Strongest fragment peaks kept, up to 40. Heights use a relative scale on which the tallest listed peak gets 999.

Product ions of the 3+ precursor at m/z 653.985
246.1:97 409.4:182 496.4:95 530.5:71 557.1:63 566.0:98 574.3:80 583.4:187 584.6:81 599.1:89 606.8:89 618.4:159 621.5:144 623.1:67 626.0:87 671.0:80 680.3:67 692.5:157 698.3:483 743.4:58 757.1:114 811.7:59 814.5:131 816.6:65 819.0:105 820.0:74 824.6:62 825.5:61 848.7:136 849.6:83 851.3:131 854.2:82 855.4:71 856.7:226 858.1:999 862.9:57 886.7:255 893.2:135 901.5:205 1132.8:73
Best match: [Carbamidomethyl]-TSSDTAKVTNSLDSSPHR [80%]; another sequence or form [20%]
Measured neutral mass: 1958.933 Da
Identified fragments: y_3 +PHR = 409.4 | y_4 +S = 496.4 | y_5 +S = 583.4 | y_6 +D = 698.3 | y_7 +L = 811.7 | y_11++ = 606.8 | y_12++ +K = 671.0 | y_14++ +TA = 757.1 | y_15++ +D = 814.5 | y_16++ +S = 858.1 | y_17++ +S = 901.5 | b_2 +[Carbamidomethyl]-TS = 246.1 | b_12-H2O++ = 623.1

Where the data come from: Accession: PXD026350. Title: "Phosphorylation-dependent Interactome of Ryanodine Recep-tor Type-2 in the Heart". The material is from Mus musculus. The peptides come from proteins digested with trypsin. Recorded with CID fragmentation (instrument: LTQ Orbitrap Discovery). Fragments were measured at unit resolution, so match them within 0.5 m/z.